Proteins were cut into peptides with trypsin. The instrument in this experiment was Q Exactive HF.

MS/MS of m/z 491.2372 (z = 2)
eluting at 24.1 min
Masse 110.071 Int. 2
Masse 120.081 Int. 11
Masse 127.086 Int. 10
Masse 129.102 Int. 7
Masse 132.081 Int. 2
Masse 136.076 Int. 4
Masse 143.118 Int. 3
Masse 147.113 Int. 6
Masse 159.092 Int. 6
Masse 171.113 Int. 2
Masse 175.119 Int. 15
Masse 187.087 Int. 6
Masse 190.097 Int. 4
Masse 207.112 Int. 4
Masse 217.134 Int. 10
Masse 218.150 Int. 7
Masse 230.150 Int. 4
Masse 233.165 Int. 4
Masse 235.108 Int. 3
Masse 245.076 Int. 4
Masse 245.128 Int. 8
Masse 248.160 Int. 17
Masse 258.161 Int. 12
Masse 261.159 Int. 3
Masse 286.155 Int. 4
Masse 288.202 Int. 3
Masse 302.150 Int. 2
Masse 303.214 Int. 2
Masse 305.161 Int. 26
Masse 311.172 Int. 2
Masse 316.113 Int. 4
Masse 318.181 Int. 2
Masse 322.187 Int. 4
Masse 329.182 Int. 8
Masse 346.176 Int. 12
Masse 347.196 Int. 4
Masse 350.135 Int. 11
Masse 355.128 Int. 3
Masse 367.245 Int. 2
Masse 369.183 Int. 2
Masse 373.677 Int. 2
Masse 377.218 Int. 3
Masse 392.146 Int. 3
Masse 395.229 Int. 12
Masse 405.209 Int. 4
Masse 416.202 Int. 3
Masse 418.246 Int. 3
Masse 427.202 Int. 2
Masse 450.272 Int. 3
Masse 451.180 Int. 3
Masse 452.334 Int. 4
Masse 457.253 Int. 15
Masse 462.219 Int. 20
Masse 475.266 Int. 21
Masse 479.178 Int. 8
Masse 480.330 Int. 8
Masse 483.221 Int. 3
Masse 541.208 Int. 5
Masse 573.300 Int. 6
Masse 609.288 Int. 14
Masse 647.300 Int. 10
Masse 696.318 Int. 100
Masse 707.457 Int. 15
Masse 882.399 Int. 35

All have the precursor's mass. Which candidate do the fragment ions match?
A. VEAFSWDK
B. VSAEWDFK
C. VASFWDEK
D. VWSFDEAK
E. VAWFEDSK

Option D: VWSFDEAK. b and y ions with a match: 2 for A, 2 for B, 4 for C, 8 for D and 3 for E.

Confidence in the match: secure, 99%
Annotated peaks: 120.081 is immonium F, 129.102 is y1-H2O+, 147.113 is y1+, 159.092 is immonium W, 207.112 is internal-SF-CO, 218.150 is y2+, 235.108 is internal-SF, 245.076 is internal-DE, 258.161 is a2+, 286.155 is b2+, 316.113 is internal-DEA, 329.182 is y3-H2O+, 347.196 is y3+, 350.135 is internal-SFD, 392.146 is internal-FDE, 462.219 is y4+, 479.178 is internal-SFDE, 609.288 is y5+, 696.318 is y6+, 882.399 is y7+